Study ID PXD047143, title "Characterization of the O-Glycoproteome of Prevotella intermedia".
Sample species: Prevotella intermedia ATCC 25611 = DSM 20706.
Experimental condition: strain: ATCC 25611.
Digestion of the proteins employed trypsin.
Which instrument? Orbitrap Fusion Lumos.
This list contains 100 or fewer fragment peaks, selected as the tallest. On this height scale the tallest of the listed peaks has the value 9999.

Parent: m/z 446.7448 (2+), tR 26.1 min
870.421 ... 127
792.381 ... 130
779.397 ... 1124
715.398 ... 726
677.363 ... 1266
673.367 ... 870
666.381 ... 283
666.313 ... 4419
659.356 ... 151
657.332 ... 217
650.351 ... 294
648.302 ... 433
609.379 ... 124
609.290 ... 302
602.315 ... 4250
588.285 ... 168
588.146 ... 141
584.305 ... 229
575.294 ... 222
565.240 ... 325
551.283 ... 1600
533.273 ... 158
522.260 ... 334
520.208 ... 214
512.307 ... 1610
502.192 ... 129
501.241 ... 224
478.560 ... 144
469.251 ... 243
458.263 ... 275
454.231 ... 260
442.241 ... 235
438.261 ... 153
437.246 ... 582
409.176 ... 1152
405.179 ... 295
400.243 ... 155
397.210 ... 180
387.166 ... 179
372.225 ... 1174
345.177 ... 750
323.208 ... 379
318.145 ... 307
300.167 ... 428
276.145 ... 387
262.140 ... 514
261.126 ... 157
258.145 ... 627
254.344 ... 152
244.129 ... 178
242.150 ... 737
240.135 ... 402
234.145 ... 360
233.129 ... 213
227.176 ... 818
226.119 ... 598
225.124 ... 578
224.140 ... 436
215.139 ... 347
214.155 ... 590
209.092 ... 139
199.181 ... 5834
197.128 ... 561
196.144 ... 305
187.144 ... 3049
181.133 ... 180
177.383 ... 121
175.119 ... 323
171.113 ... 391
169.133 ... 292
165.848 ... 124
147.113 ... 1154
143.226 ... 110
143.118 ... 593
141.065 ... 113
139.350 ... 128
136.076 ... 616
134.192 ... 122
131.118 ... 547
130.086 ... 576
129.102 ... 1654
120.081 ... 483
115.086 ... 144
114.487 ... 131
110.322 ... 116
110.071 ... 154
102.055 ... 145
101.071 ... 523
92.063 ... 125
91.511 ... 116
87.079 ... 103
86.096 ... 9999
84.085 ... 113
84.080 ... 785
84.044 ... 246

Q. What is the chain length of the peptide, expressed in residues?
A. 8 residues in total.

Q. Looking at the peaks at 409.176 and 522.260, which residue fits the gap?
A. The gap amounts to 113.084; the matching residue is leucine or isoleucine (L/I) at residue mass 113.084.

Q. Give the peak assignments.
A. K-NH3 immonium at 84.08, L/I immonium at 86.10, y1-H2O at 129.10, y1-NH3 at 130.09, internal LG-CO at 143.12, y1 at 147.11, internal LG at 171.11, a2 at 199.18, b2 at 227.18, internal LGS-H2O at 240.14, y2-H2O at 244.13, internal LGS at 258.15, internal IM(ox) at 261.13, y2 at 262.14, y3-CH4SO at 345.18, internal GSIM(ox) at 405.18, y3 at 409.18, y4-CH4SO at 458.26, y4 at 522.26, y6-CH4SO at 602.32, y5 at 609.29, y6-H2O at 648.30, y6 at 666.31, y7-CH4SO at 715.40, y7 at 779.40

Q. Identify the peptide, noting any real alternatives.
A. LLGSIM(ox)DK
Assignment confidence: 0.99
Alternative assignments: n/a
Another precursor seems to contribute: QLVPGYSK (2+, m/z 446.25): y2 at 234.15, b2 at 242.15, y3 at 397.21, y4 at 454.23, y5 at 551.28, y6 at 650.35